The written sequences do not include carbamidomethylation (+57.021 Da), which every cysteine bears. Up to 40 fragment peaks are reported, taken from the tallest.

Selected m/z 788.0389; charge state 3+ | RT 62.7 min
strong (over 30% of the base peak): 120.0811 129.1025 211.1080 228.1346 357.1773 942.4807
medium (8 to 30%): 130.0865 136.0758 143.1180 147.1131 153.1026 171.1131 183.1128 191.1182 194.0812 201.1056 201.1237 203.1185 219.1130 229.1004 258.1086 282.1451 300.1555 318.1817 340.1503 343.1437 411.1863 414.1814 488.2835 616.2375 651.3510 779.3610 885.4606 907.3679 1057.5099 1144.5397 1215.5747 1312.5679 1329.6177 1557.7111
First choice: VQEVAFMPMNASDGPHYGANVK, probability 99%
Calculated monoisotopic mass: 2361.0882 Da | Mass error: +2.8 ppm
Fragment assignments: 228.1346: b(2)+, 357.1773: b(3)+, 120.0811: immonium F, 942.4807: y(9)+, 211.1080: b(2)-NH3+, 129.1025: y(1)-H2O+, 343.1437: int PMN, 201.1056: int MP-CO, 258.1086: int QE, 219.1130: int AF, 340.1503: b(3)-NH3+, 1557.7111: y(15)+, 300.1555: int EVA, 779.3610: y(15)++, 488.2835: y(5)+, 147.1131: y(1)+, 651.3510: y(6)+, 229.1004: int MP, 1144.5397: y(11)+, 191.1182: int AF-CO, 171.1131: int VA, 318.1817: int VAF, 1329.6177: y(13)+, 136.0758: immonium Y, 1215.5747: y(12)+, 130.0865: y(1)-NH3+, 414.1814: int PMNA, 282.1451: int EVA-H2O, 1057.5099: y(10)+, 885.4606: y(8)+, 143.1180: int VA-CO, 616.2375: int PMNASD

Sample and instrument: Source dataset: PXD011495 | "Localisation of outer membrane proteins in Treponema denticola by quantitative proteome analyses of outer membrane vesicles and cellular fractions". Sample origin: Treponema denticola ATCC 35405. Experimental condition: strain: ATCC 35405. Proteolysis: trypsin. Instrument: Q Exactive, HCD.